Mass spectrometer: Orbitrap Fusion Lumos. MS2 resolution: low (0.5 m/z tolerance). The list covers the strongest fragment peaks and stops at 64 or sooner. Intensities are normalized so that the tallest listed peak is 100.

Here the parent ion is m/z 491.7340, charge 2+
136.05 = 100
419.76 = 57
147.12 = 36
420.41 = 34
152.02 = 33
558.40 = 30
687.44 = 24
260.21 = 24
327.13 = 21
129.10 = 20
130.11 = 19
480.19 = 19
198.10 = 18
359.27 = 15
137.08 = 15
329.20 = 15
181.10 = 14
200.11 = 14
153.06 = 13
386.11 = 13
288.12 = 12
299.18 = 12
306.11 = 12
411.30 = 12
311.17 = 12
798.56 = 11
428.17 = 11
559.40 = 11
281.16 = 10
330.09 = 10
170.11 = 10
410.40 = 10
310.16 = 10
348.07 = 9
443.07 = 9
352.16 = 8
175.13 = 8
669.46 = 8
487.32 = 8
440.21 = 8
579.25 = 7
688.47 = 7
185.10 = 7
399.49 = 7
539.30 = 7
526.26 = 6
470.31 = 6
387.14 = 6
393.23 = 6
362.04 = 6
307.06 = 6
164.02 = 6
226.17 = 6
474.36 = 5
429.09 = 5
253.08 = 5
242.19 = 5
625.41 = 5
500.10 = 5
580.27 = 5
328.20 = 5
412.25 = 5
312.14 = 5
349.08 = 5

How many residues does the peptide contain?
Residues: 8.

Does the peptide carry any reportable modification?
Yes, this peptide has phosphorylation on S1.

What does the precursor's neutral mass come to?
981.453 Da [(m/z − 1.00728) × 2].

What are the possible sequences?
- S(+79.97)QEAQVLK [0.99]

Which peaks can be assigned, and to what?
147.12 y1+
260.21 y2+
359.27 y3+
487.32 y4+
558.40 y5+
687.44 y6+
129.10 y1-H2O+
242.19 y2-H2O+
470.31 y4-NH3+
669.46 y6-H2O+
198.10 b2-H3PO4+
327.13 b3-H3PO4+
526.26 b5-H3PO4+
625.41 b6-H3PO4+
559.40 y5+ M+1
688.47 y6+ M+1

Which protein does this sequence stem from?
Stathmin-2 (Stmn2, P55821), residues 97 to 104.

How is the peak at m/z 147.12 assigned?
The peak at m/z 147.12 is y1+: the last residue (K), charge 1+.

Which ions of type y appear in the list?
y1, y2, y3, y4, y5 and y6.